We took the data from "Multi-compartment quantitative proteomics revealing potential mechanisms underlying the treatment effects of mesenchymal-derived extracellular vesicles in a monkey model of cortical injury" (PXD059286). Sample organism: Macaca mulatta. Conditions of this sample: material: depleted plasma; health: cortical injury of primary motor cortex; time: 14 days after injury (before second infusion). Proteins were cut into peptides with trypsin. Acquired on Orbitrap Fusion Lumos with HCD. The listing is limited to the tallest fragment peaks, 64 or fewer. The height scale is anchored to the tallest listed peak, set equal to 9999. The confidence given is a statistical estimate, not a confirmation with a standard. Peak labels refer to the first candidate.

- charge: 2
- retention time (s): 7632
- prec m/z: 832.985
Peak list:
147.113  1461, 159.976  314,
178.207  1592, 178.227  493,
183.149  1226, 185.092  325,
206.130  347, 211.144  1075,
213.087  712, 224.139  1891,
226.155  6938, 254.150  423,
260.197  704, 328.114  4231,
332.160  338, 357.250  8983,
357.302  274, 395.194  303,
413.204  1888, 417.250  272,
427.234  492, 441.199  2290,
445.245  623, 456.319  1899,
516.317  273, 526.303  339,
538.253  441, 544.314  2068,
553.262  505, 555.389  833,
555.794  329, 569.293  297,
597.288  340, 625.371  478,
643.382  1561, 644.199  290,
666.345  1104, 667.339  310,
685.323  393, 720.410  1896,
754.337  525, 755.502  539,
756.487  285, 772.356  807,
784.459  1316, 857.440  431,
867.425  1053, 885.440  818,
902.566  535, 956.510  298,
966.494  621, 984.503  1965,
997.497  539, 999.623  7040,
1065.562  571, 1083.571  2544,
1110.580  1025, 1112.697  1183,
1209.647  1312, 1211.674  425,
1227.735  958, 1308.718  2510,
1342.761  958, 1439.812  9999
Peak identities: 147.113 is y1 +K, 260.197 is y2 +L, 357.250 is y3 +P, 456.319 is y4 +V, 555.389 is y5 +V, 755.502 is y7 +SI, 902.566 is y8 +F, 999.623 is y9 +P, 1112.697 is y10 +L, 1227.735 is y11 +D, 1342.761 is y12 +D, 1439.812 is y13 +P, 720.410 is y13++, 784.459 is y14++ +K, 226.155 is b2 +PK, 553.262 is b5 +PDD, 666.345 is b6 +L, 997.497 is b9 +PFS, 1110.580 is b10 +I, 555.794 is b10++, 1209.647 is b11 +V, 1308.718 is b12 +V, 183.149 is int LP-CO, 185.092 is int PD-CO, 211.144 is int LP, 213.087 is int PD, 328.114 is int PDD, 332.160 is int PFS, 441.199 is int PDDL, 445.245 is int LPFS, 538.253 is int PDDLP, 544.314 is int PFSIV, 643.382 is int PFSIVV, 685.323 is int PDDLPF
Call: PKPDDLPFSIVVPLK
Posterior probability: 0.99
Could also be: none close
Modifications: none; Monoisotopic mass: 1663.9549 Da; Intensity explained: 76%; Bond coverage: 14 of 14; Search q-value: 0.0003; Termini: one end was not made by the enzyme; Stretches of unproven order: none